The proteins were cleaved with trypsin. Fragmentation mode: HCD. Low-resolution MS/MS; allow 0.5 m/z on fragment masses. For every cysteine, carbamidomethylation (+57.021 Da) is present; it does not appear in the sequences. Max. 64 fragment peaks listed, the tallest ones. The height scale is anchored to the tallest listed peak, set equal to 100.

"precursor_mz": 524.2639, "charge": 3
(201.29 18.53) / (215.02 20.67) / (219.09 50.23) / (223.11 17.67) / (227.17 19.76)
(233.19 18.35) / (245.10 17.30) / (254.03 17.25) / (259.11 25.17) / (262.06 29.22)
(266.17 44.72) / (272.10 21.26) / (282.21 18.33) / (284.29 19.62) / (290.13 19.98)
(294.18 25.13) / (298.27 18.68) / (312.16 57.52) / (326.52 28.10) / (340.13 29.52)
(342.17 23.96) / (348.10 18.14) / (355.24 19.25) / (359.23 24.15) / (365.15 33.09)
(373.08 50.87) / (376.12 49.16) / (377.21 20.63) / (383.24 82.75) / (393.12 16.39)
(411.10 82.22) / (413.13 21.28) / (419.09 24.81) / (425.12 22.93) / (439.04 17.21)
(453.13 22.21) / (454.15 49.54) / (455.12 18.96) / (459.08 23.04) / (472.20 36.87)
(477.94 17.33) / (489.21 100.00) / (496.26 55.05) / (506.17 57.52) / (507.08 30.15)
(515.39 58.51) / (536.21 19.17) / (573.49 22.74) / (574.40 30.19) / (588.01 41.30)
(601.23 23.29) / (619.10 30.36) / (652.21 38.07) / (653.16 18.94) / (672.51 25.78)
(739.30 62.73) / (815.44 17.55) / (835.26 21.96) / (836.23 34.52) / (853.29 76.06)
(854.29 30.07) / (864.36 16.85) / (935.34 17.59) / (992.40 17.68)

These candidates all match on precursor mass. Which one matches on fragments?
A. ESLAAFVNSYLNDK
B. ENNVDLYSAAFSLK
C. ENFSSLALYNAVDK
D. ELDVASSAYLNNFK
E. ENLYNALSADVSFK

Option A, ESLAAFVNSYLNDK.

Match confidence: 99%
Ion assignments:
* 245.10 = y4^2+ or y2-NH3
* 262.06 = y2
* 376.12 = y3
* 454.15 = b5-H2O
* 455.12 = b5-H2O iso1
* 472.20 = b5
* 489.21 = y4
* 601.23 = b6-H2O
* 619.10 = b6
* 652.21 = y5
* 653.16 = y5 iso1
* 739.30 = y6
* 853.29 = y7
* 854.29 = y7 iso1
* 935.34 = y8-NH3